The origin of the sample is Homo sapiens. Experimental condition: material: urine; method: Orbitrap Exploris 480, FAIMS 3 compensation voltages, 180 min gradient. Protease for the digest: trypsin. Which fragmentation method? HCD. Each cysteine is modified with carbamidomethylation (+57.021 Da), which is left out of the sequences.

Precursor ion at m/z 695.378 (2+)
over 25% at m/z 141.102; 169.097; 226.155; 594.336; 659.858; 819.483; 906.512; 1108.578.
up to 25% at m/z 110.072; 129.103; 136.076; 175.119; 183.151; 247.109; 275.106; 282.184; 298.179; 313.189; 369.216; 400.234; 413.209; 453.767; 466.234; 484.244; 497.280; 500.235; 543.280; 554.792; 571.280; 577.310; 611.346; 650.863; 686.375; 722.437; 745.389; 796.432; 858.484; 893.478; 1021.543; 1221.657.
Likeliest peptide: APISDSPKPPPQR (confidence 99%)
Molecular formula: C61H100N18O19
Matched intensity: 88%
Bonds covered: 11 of 12
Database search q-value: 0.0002
From protein: 6-phosphogluconolactonase (PGLS, O95336)
Position in protein: 173-185
Neutral mass: 1388.741 Da
Peptide ends: one end was not made by the enzyme
Stretches of unproven order: P11-Q12
Interpreted peaks: y1 175.119, y3 400.234, y4 497.280, y5 594.336, y6 722.437, y7 819.483, y8 906.512, y8++ 453.767, y9 1021.543, y10 1108.578, y10++ 554.792, y11 1221.657, y12++ 659.858, b2 169.097, b3 282.184, b4 369.216, b5 484.244, b6 571.280, b8 796.432, b9 893.478, y5-NH3 577.310, y12-H2O++ 650.863, b5-H2O 466.234, a2 141.102, a6 543.280, precursor-H2O++ 686.375, int(PK) 226.155, int(PIS) 298.179, int(SPK) 313.189, int(PISDS) 500.235